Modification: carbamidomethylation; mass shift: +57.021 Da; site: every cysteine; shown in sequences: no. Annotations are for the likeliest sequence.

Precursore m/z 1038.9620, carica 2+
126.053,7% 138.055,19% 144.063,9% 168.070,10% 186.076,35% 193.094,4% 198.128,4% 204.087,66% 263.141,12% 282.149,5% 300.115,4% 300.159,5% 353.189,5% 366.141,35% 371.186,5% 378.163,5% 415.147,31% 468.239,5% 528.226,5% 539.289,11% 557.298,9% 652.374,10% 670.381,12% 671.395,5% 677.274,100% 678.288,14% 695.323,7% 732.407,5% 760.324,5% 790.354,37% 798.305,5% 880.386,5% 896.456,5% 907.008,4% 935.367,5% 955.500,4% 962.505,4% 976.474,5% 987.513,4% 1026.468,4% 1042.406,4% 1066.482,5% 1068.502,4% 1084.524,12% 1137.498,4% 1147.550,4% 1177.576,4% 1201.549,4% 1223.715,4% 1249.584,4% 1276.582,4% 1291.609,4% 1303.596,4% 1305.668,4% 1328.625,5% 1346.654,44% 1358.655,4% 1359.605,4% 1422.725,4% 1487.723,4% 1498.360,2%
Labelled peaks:
mz,ion
138.055,HexNAc fragment
144.063,HexNAc fragment
186.076,HexNAc-H2O
204.087,HexNAc
263.141,y2
282.149,b3-H2O
300.159,b3
366.141,HexHexNAc
371.186,b4
378.163,y3
415.147,PSDD internal
539.289,b6-H2O
557.298,b6
652.374,b7-H2O
670.381,b7
677.274,y6
790.354,y7
976.474,y9
1084.524,b11
1346.654,Y0
Proposed peptide: EGLASVLPSDDPF and O-linked sugar of composition HexNAc2Hex2 (+730.264 Da), position not fixed by the fragments
Conf.: fairly high
Next best: none close
Precursor neutral mass: 2075.909 Da

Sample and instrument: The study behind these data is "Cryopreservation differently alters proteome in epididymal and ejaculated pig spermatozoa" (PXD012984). The sample is from Sus scrofa domesticus. Recorded for this sample: material: spermatozoa. The digesting enzyme was trypsin. MS/MS acquired on TripleTOF 5600.